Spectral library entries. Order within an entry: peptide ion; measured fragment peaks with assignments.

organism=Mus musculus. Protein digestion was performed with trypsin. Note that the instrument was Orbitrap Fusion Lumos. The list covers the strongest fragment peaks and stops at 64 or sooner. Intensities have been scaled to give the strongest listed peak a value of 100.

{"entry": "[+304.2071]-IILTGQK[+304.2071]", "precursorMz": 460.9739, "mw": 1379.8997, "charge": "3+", "mz": [110.07, 120.08, 136.08, 141.07, 159.08, 169.06, 173.13, 175.12, 178.09, 183.15, 186.09, 194.65, 197.13, 199.18, 211.14, 226.16, 230.17, 232.18, 248.19, 305.21, 323.22, 362.24, 376.25, 388.29, 390.30, 392.25, 404.28, 415.18, 418.30, 433.31, 443.21, 450.32, 451.32, 475.32, 489.34, 503.39, 505.33, 508.29, 531.38, 532.34, 548.37, 550.39, 561.37, 562.35, 565.36, 579.38, 590.35, 602.35, 604.36, 616.47, 619.37, 636.40, 644.47, 647.37, 651.41, 679.41, 690.41, 694.35, 718.40, 734.40, 737.45, 803.42, 831.49, 1380.89], "ab": [8, 15, 5, 3, 4, 3, 5, 4, 19, 4, 3, 3, 3, 4, 3, 3, 20, 4, 3, 35, 4, 13, 5, 11, 24, 6, 10, 6, 84, 9, 6, 4, 100, 10, 4, 6, 3, 2, 74, 19, 8, 21, 7, 21, 3, 6, 3, 4, 4, 3, 4, 12, 19, 54, 3, 4, 4, 7, 30, 3, 4, 3, 4, 35], "ion": ["", "", "", "int TG-H2O", "int TG", "", "", "", "", "", "int GQ", "", "", "", "", "y(1)^2+", "", "", "", "whole tag", "", "", "", "", "a(1)", "", "", "", "b(1)", "y(1)-H2O", "", "", "y(1)", "", "", "a(2)", "", "", "b(2)", "", "", "", "y(2)-H2O", "y(2)-NH3", "", "y(2)", "", "", "", "a(3)", "y(3)-NH3", "y(3)", "b(3)", "", "", "", "", "", "", "", "y(4)", "", "", ""]}
Certainty: 99%